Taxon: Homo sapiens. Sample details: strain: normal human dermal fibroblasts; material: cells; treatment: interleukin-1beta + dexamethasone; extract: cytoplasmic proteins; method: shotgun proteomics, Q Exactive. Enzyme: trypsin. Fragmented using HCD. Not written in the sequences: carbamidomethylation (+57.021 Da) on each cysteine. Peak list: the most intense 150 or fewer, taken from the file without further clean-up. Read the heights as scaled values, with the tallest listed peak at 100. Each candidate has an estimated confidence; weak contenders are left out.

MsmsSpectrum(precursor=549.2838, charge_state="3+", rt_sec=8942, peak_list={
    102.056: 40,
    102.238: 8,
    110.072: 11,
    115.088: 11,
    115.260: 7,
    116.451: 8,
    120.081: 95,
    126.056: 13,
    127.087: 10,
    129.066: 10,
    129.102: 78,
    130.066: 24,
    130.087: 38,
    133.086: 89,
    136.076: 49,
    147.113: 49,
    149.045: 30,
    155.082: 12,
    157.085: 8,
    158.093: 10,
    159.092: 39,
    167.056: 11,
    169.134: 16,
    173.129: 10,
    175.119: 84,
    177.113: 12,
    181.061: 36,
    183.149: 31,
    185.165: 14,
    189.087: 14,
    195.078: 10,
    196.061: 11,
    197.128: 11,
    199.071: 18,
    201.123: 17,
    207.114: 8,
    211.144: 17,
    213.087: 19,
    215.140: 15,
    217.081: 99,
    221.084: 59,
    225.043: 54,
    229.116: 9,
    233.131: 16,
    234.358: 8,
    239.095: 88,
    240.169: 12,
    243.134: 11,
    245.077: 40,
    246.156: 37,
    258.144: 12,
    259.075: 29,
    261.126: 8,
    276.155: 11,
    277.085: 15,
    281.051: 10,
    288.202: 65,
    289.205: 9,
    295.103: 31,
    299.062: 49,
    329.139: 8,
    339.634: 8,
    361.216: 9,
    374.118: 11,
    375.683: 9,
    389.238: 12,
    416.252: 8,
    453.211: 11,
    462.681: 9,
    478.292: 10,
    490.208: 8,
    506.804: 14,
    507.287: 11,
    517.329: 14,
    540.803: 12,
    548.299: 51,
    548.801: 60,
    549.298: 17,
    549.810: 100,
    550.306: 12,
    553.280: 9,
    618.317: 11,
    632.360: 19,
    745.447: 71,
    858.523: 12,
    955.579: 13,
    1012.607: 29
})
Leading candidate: DEEM[Oxidation]IGPIIDKLEK, near certain
Mods: oxidation on M4; Elemental formula: C71H120N16O26S; Explained intensity: 27%; Backbone bonds with an ion: 11 of 13; Observed mass: 1644.830 Da; Order not shown by the fragments: D1-E2, M4-I5
Assignments: 217.081 = a2, 129.102 = y1-H2O, 745.447 = y6, 147.113 = y1, 245.077 = b2, 102.056 = imm E, 130.087 = y1-NH3, 1012.607 = y9, 130.066 = y2-NH3 2+, 632.360 = y5, 506.804 = y9 2+, 517.329 = y4, 955.579 = y8, 858.523 = y7, 258.144 = y2-H2O, 389.238 = y3, 276.155 = y2, 374.118 = b3, 478.292 = y8 2+